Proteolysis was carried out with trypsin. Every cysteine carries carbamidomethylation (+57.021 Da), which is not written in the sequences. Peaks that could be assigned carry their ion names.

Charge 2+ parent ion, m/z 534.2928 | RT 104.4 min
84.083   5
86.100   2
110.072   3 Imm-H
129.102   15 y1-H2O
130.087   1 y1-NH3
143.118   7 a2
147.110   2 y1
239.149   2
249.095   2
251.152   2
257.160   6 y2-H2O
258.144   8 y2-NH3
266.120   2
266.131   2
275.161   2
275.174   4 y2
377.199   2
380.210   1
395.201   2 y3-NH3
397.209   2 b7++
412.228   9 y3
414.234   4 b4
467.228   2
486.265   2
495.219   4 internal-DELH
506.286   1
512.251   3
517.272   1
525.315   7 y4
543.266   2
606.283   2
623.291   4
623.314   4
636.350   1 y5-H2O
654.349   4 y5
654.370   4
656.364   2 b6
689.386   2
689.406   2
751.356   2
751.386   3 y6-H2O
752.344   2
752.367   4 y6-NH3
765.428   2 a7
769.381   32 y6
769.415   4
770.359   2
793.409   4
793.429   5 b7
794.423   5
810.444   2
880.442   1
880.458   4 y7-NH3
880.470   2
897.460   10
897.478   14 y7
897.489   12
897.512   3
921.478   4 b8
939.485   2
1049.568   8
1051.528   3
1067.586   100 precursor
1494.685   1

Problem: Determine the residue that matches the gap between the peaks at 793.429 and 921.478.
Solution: Delta = 128.049; match: glutamine (Q) (residue mass 128.059).

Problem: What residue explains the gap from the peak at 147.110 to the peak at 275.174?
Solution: The gap comes to 128.064. The residue that fits is glutamine (Q), residue mass 128.059.

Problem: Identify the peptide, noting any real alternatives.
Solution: GLKDELHQK (confidence 0.99)

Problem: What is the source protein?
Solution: Citrate synthase (gltA, P56062, Helicobacter pylori), residues 329 to 337.

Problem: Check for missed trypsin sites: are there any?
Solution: 1, C-terminal to K3.

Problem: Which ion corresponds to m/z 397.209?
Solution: The ion observed at m/z 397.209 is b7++. It represents the first 7 residues (GLKDELH), charge 2+.

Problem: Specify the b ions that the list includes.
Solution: b4, b6, b7 and b8.